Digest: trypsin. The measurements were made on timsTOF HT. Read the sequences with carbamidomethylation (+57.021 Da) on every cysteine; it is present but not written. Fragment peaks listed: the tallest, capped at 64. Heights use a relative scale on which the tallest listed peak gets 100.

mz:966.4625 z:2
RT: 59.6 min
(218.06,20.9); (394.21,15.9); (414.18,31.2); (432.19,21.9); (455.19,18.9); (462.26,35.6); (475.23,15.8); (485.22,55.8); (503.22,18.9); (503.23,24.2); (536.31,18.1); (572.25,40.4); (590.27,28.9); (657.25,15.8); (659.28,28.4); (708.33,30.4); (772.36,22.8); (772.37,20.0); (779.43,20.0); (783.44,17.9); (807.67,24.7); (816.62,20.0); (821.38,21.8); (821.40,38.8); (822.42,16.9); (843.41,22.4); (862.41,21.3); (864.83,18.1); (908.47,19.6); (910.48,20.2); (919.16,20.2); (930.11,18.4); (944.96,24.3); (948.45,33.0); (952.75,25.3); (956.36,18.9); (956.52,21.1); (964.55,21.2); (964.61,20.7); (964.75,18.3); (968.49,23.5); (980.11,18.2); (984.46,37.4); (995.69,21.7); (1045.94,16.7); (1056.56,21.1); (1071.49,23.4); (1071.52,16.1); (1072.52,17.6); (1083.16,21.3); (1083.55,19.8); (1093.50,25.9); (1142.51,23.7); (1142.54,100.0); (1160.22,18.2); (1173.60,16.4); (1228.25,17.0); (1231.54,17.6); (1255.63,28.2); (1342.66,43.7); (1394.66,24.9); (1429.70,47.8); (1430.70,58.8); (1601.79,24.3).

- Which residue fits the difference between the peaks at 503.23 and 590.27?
  With a residue mass of 87.03, serine (S) matches the gap of 87.04.

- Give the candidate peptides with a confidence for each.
  GCITASSIASYLDMDISK (very strong)

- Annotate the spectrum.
  218.06 b2+; 414.18 b4-H2O+; 432.19 b4+; 462.26 y4+; 475.23 a5+; 485.22 b5-H2O+; 503.23 b5+; 572.25 b6-H2O+; 590.27 b6+; 659.28 b7-H2O+; 708.33 y6+; 772.37 b8-H2O+; 821.40 y7+; 843.41 b9-H2O+; 948.45 b10+; 984.46 y8+; 1071.49 y9+; 1093.50 b11-H2O+; 1142.54 y10+; 1255.63 y11+; 1342.66 y12+; 1429.70 y13+; 1430.70 y13+ 13C; 1601.79 y15+

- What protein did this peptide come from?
  Transcription regulator TrmB N-terminal domain-containing protein (NEF87_000448, A0ABY6HLH3), residues 72 to 89.

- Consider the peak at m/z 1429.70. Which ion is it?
  At m/z 1429.70: y13+, corresponding to the last 13 residues (SSIASYLDMDISK), charge 1+.

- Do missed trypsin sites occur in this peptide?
  Zero.

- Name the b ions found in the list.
  b2, b4, b5, b6 and b10.